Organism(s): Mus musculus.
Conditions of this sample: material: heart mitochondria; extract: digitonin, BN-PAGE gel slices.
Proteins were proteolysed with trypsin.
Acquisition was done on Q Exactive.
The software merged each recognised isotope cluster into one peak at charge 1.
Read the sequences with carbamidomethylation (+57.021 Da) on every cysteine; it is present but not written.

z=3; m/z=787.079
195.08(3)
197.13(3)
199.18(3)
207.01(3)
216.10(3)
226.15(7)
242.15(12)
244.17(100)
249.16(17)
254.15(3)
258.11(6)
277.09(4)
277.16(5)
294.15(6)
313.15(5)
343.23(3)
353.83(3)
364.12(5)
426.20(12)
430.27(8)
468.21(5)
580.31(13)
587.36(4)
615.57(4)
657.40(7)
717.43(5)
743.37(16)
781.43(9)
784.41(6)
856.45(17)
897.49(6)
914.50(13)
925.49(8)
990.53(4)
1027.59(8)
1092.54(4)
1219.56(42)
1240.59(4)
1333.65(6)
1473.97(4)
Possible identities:
- LSLHEYLSM(+15.99)ELLQEAGVSVPK [very high]
Modifications: oxidation on M9
From protein: Succinate--CoA ligase [ADP-forming] subunit beta, mitochondrial (Sucla2, Q9Z2I9)
Location: 53-73
Neutral mass: 2358.215 Da
Order not shown by the fragments: L1-E5, S8-E10, Q13-E14, A15-V17, P20-K21
Explained peaks: int. VP (197.13), y2-H2O (226.15), int. LQ (242.15), y2 (244.17), int. YL-CO (249.16), int. QE (258.11), int. M(+15.99)E (277.09), int. YL (277.16), y3 (343.23), int. SM(+15.99)E (364.12), y4 (430.27), b5 (580.31), y7 (657.40), b6 (743.37), b7 (856.45), y9 (914.50), b8-H2O (925.49), y10 (1027.59), b10 (1219.56)